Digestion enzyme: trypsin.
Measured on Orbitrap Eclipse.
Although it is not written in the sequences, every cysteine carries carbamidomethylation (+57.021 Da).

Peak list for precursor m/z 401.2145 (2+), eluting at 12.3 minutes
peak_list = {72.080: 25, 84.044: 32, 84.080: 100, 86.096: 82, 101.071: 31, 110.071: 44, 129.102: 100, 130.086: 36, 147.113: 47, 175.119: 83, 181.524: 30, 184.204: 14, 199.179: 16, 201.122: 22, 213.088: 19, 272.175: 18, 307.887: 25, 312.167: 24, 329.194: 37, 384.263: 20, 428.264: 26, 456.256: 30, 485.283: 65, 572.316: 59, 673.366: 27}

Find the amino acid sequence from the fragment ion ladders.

The precursor sits at m/z 401.2145 with charge 2+, so the neutral mass is 800.414 Da.

From the C-terminus, the y series, with water plus one proton (19.018) as its origin:
y1 175.119: +156.101 = R
y2 272.175: +97.056 = P
y3 329.194: +57.019 = G
y4 428.264: +99.070 = V
y5 485.283: +57.019 = G
y6 572.316: +87.033 = S
y7 673.366: +101.050 = T
Step from the final y ion to the whole peptide (MH+): 128.06 = a gap that could be Q, or A + G

Partial sequence: <128.06>TSGVGPR.

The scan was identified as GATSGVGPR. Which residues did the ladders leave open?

- GA: calculated 128.059, observed 128.06
Peptide mass: 800.414 Da (calculated).

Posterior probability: 0.99
Labelled peaks:
- 175.119: y1
- 485.283: y5
- 572.316: y6
- 329.194: y3
- 101.071: a2
- 673.366: y7
- 428.264: y4
- 72.080: Imm-V
- 312.167: y3-NH3
- 272.175: y2